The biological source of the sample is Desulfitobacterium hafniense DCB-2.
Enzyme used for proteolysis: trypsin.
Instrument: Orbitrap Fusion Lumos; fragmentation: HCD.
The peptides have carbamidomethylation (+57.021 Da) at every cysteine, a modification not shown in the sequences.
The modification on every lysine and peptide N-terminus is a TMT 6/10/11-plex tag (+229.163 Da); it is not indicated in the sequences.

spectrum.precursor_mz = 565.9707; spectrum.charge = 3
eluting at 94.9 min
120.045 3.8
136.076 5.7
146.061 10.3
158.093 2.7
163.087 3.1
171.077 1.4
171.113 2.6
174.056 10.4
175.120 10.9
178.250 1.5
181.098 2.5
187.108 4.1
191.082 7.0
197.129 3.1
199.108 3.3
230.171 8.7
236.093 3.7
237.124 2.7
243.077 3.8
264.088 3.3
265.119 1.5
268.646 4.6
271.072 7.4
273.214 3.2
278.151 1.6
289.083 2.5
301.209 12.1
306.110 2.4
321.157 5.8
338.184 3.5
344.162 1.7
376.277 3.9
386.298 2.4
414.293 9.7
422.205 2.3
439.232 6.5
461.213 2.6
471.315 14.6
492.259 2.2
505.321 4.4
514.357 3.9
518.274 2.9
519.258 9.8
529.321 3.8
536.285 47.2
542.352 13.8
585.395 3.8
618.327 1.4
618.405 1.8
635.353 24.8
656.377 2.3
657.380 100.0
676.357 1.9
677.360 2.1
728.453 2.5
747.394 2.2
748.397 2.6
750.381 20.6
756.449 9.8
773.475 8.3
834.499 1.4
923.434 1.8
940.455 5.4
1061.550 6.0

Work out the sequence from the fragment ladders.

From precursor m/z 565.9707 and charge 3+, the neutral mass comes to 1694.890 Da.

y-ion series, C-terminus onward, starting at 19.018 (water plus a proton):
y1 175.120: +156.102 = R
y2 338.184: +163.064 = Y
y3 439.232: +101.048 = T
y4 536.285: +97.053 = P
y5 635.353: +99.068 = V
y6 750.381: +115.028 = D
y7 940.455: +190.074 = W(+3.99)
Last y ion to whole peptide (MH+): 755.44 = an unassigned stretch

Reading the b ions from the N-terminus, with a proton (1.007) as the start:
b1 301.209: +300.202 = A with the terminal +229.16
b2 414.293: +113.084 = L/I
b3 471.315: +57.022 = G
b4 542.352: +71.037 = A
b5 657.380: +115.028 = D
b6 756.449: +99.069 = V
b(n) 1061.550: +305.101 = an unassigned stretch

The peptide matched here is ALGADVW(kyn)DVPTYR; its mass is calculated as 1694.883 Da. The ladders do not distinguish L from I.

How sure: probable
Peak identities: 657.380 [b5], 536.285 [y4], 635.353 [y5], 750.381 [y6], 471.315 [b3], 542.352 [b4], 301.209 [b1], 175.120 [y1], 519.258 [y4-NH3], 756.449 [b6], 414.293 [b2], 230.171 [whole tag], 439.232 [y3], 1061.550 [b8], 321.157 [y2-NH3], 136.076 [immonium Y], 940.455 [y7], 268.646 [y4++], 514.357 [a4], 338.184 [y2], 199.108 [internal PT], 273.214 [a1], 197.129 [internal VP], 518.274 [y4-H2O], 237.124 [internal TY-CO], 158.093 [y1-NH3], 171.113 [internal LG], 181.098 [internal PT-H2O], 728.453 [a6], 386.298 [a2], 306.110 [internal W(kyn)D], 422.205 [y3-NH3], 923.434 [y7-NH3], 265.119 [internal TY], 618.327 [y5-NH3]